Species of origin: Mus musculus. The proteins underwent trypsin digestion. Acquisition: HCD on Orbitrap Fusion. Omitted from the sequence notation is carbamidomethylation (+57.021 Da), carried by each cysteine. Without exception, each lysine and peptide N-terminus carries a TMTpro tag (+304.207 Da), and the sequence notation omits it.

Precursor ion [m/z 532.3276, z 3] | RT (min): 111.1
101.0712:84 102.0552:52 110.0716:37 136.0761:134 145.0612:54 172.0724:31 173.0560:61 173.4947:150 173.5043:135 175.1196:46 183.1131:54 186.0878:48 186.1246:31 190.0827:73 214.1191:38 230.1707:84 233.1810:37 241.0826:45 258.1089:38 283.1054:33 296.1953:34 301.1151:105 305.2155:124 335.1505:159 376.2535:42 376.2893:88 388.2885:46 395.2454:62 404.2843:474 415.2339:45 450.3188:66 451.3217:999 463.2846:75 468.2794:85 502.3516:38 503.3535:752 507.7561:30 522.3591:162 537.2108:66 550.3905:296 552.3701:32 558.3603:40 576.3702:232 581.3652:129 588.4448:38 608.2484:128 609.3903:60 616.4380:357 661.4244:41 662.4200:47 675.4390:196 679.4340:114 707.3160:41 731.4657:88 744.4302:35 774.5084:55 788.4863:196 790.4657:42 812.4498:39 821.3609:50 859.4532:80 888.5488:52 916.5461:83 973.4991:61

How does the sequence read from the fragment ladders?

Precursor at m/z 532.3276 and 3+, hence neutral mass 1593.961 Da.

From a start of water plus a proton (19.018), the y ions read from the C-terminal end:
y1 451.3217: +432.3039 = K(+304.21)
y2 550.3905: +99.0688 = V
y3 679.4340: +129.0435 = E
From the final y ion to the whole peptide (MH+): 915.53 = a gap that this step does not resolve

Reading from the N-terminal end, the b series starts at a proton (1.007):
b1 404.2843: +403.2770 = V with the terminal +304.21
b2 503.3535: +99.0692 = V
b3 616.4380: +113.0845 = L/I
b4 731.4657: +115.0277 = maybe D
b5 788.4863: +57.0206 = G
b6 916.5461: +128.0598 = Q
Final b -> MH+ less water: 660.41 = a gap that this step does not resolve

The steps fix VVL<115.0277>GQEVK, where a mass stands for residues that they leave open. Each L may be isoleucine.

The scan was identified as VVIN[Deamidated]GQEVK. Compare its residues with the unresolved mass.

The gap of 115.0277 is N[Deamidated], calculated 115.027.
Its calculated mass is 1593.959 Da, and the precursor gives 1593.961.

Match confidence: 0.99
What each peak is: 451.32: y(1)+, 503.35: b(2)+, 404.28: b(1)+, 616.44: b(3)+, 550.39: y(2)+, 788.49: b(5)+, 305.22: whole tag, 679.43: y(3)+, 301.12: internal N[Deamidated]GQ, 731.47: b(4)+, 376.29: a(1)+, 101.07: Q immonium, 916.55: b(6)+, 395.25: y(4)-H2O++, 173.06: internal N[Deamidated]G, 145.06: internal N[Deamidated]G-CO, 102.06: E immonium, 888.55: a(6)+, 186.09: internal GQ, 790.47: y(4)-NH3+, 661.42: y(3)-H2O+, 588.44: a(3)+, 258.11: internal QE